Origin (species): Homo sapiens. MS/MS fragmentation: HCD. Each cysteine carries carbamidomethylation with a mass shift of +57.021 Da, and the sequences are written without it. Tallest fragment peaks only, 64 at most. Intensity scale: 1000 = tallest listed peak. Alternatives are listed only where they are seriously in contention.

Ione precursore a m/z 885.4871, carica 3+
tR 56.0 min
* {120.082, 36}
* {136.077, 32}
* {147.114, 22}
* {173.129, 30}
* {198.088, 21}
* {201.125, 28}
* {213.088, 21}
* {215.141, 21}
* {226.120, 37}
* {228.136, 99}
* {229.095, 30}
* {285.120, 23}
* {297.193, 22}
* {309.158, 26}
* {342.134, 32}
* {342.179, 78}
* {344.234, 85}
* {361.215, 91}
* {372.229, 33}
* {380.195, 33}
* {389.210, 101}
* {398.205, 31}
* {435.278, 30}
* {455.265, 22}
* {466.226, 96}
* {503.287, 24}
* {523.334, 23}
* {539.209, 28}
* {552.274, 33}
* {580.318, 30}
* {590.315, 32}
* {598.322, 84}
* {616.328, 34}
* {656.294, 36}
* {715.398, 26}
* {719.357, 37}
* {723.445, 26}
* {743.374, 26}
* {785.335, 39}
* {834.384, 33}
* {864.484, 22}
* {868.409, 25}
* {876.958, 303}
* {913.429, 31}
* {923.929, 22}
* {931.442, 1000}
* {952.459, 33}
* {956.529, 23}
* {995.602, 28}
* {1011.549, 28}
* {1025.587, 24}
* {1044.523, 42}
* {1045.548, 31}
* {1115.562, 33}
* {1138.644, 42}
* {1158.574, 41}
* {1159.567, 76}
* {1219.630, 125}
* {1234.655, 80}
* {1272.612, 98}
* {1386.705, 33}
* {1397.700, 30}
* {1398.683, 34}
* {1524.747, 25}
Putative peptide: GSASLTVVQLSILINNIPDESQVEK (confidence 0.99)
Modified residues: none
Theoretical neutral mass: 2653.4174 Da
Error: +8.3 ppm
Bonds covered: 12 of 24
Stretches of unproven order: G1-V7, Q9-L10, S11-I14, Q22-E24
Ions assigned: {"y(1)": 147.114, "SL-CO internal": 173.129, "b(3)-H2O": 198.088, "SL internal": 201.125, "PD internal": 213.088, "LT internal": 215.141, "VQ internal": 228.136, "NN internal": 229.095, "b(4)-H2O": 285.120, "INN internal": 342.179, "b(5)-H2O": 398.205, "LINN internal": 455.265, "y(8)^2+": 466.226, "y(4)": 503.287, "y(5)": 590.315, "b(7)-H2O": 598.322, "b(7)": 616.328, "PDESQV internal": 656.294, "b(8)": 715.398, "y(6)": 719.357, "y(7)": 834.384, "y(8)-H2O": 913.429, "y(8)": 931.442, "b(10)": 956.529, "y(18)-NH3^2+": 1011.549, "y(9)": 1044.523, "b(12)-H2O": 1138.644, "y(10)": 1158.574, "y(11)": 1272.612}